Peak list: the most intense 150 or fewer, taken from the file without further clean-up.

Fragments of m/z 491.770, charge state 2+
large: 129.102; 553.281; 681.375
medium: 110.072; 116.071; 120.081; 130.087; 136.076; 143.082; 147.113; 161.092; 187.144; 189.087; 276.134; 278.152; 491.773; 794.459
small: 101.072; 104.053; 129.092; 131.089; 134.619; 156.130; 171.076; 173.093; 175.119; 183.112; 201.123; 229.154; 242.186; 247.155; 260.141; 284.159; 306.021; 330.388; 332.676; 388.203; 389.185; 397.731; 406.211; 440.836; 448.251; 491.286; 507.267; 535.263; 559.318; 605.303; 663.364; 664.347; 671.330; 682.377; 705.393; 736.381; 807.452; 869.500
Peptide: STIKFQMK
Reliability: 90%
Mods: none; Molecular formula: C44H75N11O12S; Monoisotopic mass: 981.5317 Da; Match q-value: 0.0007; Source protein: Large ribosomal subunit protein uL1 (RPL10A, P62906); Protein positions: 153-160; Organism: Homo sapiens; Measured neutral mass: 981.525 Da; Stretches of unproven order: S1-T2
Annotated peaks:
* 147.11 = y1 +K
* 278.15 = y2 +M
* 406.21 = y3 +Q
* 553.28 = y4 +F
* 681.38 = y5 +K
* 794.46 = y6 +I
* 397.73 = y6++
* 189.09 = b2 +ST
* 705.39 = b6
* 129.10 = y1-H2O
* 130.09 = y1-NH3
* 260.14 = y2-H2O
* 388.20 = y3-H2O
* 389.19 = y3-NH3
* 664.35 = y5-NH3
* 332.68 = y5-NH3++
* 171.08 = b2-H2O
* 284.16 = b3-H2O
* 559.32 = b5-H2O
* 161.09 = a2
* 491.77 = precursor++
* 242.19 = int. IK
* 276.13 = int. FQ
* 101.07 = Imm-Q
* 104.05 = Imm-M
* 120.08 = Imm-F
* 131.09 = y1-NH3 13C
* 682.38 = y5 13C

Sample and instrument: Source species: Homo sapiens. Experimental condition: run type: fraction series; material: kidney cortex biopsy, pooled; fraction: gel slice 19. Proteolysis: trypsin. The instrument used was Q Exactive HF.